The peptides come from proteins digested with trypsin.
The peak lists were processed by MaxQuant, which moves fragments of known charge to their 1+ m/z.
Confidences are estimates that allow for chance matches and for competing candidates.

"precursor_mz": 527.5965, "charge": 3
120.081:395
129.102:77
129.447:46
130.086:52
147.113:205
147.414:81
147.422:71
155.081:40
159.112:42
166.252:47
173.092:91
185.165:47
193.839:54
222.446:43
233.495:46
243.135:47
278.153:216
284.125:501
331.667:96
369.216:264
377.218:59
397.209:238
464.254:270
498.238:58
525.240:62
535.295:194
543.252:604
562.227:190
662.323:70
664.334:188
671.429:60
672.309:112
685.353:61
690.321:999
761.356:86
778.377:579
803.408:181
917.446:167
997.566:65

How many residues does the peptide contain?
Residue count: 13.

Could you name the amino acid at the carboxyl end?
Residue: lysine (K).

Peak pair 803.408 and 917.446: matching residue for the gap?
Measured gap 114.038 versus residue mass 114.043: a match to asparagine (N).

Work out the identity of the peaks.
  120.081 Imm-F
  129.102 y1-18
  130.086 y1-17
  147.113 y1
  278.153 y2
  377.218 y3
  464.254 y4
  525.240 b4-18
  535.295 y5
  543.252 b4
  662.323 a5
  664.334 y6
  672.309 b5-18
  690.321 b5
  761.356 y7-17
  778.377 y7
  803.408 b6
  917.446 b7

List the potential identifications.
ERQEFLNEASVMK
Assignment confidence: almost certain, 99%

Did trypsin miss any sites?
After R2; 1 in total.